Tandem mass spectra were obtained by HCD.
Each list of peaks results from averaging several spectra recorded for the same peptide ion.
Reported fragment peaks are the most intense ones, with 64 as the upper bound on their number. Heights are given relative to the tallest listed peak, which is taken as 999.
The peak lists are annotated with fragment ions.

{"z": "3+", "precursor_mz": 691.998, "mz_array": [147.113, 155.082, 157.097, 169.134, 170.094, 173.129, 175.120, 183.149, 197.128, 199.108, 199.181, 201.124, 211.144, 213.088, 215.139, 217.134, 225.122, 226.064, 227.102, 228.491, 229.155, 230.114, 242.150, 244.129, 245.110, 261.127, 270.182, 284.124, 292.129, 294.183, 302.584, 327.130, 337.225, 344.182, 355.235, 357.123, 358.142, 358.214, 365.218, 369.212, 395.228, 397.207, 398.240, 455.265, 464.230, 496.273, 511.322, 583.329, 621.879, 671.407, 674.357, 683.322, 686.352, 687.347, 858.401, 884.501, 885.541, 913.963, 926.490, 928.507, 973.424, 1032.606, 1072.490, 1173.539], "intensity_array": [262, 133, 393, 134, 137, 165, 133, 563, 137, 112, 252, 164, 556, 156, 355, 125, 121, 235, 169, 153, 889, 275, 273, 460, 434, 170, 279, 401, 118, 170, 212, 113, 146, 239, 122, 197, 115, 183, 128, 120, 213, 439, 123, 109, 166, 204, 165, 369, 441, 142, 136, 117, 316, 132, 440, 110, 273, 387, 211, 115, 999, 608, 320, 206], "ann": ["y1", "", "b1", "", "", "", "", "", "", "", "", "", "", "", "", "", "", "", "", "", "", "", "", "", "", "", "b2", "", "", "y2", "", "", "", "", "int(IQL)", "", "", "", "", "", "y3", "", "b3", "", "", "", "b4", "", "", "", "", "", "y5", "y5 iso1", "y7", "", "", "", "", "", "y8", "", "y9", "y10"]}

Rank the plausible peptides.
[Carbamyl]-LIQLM[Oxidation]NETVDGDYQTFK - secure, 99%

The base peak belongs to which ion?
The peak at m/z 973.424 is y8: the last 8 residues (DGDYQTFK), charge 1+.

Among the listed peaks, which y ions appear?
y1, y2, y3, y5, y7, y8, y9 and y10.